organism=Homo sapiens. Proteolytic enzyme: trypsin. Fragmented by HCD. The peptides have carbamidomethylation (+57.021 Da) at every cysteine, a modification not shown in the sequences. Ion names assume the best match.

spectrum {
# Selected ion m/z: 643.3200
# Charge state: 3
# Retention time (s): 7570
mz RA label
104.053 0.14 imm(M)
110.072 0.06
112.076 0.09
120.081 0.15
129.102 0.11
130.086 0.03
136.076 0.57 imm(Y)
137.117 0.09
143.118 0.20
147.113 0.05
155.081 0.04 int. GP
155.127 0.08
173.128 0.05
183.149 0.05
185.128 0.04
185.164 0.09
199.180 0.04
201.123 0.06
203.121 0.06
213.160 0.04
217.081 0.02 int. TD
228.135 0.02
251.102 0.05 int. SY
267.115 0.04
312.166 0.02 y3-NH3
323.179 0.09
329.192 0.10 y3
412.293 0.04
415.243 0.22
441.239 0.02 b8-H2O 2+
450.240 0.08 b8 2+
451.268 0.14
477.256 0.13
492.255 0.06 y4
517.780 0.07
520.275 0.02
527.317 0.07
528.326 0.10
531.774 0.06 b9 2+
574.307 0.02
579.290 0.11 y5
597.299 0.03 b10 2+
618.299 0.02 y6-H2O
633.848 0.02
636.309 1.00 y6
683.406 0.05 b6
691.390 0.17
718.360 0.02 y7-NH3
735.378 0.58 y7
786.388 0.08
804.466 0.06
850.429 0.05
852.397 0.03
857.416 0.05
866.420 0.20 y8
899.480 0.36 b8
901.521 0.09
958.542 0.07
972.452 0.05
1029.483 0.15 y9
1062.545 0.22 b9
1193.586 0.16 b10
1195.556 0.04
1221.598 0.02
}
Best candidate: (+42.01)-GVKIDKTDYMVGSYGPR, 90%
Error: -6.6 ppm
Matched intensity: 58%
Taxon: Homo sapiens
Neutral mass: 1926.938 Da